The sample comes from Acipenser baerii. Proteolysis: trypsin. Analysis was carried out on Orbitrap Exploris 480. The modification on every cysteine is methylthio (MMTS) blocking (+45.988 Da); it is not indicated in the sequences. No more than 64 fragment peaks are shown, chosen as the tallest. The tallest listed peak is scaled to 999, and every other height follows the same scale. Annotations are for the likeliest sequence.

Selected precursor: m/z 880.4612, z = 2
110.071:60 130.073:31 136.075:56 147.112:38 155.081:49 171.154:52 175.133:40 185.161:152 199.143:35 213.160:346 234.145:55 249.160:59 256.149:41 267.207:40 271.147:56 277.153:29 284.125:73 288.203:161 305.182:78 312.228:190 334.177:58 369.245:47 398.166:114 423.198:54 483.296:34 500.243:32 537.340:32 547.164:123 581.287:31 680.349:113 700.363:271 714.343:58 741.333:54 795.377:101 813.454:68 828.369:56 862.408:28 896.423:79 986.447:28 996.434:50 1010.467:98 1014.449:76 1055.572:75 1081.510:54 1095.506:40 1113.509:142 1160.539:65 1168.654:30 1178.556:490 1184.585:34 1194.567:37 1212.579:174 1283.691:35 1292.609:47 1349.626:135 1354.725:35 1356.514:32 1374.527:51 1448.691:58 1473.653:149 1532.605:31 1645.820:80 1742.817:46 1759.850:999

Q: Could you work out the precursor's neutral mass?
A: By the relation M = (m/z − 1.00728) × 2, M is 1758.908 Da.

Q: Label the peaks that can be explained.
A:
y1: 147.112
y2: 234.145
y3: 305.182
y6: 680.349
y7: 795.377
y8: 896.423
y9: 1010.467
y10: 1081.510
y11: 1178.556
y12: 1292.609
y13: 1349.626
y14: 1448.691
b2: 213.160
b3: 312.228
y11-H2O: 1160.539

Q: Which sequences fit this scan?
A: VLVVGNPANTN[Deamidated]CLIASK
Assignment confidence: 0.99

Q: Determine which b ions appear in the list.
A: b2 and b3.

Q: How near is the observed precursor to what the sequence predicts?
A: m/z calculated: 880.4577. Resulting error: +4.0 ppm.

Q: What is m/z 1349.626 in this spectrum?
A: The peak at m/z 1349.626 is the ion y13, which here means the last 13 residues (GNPANTNCLIASK), charge 1+.